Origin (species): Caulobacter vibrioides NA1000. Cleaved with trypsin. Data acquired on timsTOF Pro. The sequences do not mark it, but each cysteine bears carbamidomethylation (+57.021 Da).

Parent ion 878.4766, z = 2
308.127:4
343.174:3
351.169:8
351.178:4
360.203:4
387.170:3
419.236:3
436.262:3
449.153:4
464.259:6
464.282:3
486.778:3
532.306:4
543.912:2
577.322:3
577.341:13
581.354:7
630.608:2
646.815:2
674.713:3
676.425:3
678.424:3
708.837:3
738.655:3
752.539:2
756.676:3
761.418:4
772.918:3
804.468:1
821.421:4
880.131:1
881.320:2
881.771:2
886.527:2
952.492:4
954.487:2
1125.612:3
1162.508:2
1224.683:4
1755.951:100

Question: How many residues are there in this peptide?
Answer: Peptide length = 17 residues.

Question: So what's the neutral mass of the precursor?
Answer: Result 1754.939 Da; calc: (m/z − 1.00728) × 2.

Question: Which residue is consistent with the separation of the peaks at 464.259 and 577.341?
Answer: The gap amounts to 113.082; the matching residue is leucine or isoleucine (L/I) at residue mass 113.084.

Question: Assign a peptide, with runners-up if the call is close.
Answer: AAAHLIVQSAYVTAGQR
Assignment confidence: almost certain

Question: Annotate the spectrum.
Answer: y3-17 at 343.174, b4 at 351.178, y3 at 360.203, b5 at 464.259, b6 at 577.341, b7 at 676.425, b8 at 804.468, y9 at 952.492, b11 at 1125.612, b12 at 1224.683, precursor at 1755.951

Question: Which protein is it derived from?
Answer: N-succinylglutamate 5-semialdehyde dehydrogenase 1 (astD1, Q9AAL5), residues 249 to 265.

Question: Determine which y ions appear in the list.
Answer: y3 and y9.

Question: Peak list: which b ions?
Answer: b4, b5, b6, b7, b8, b11 and b12.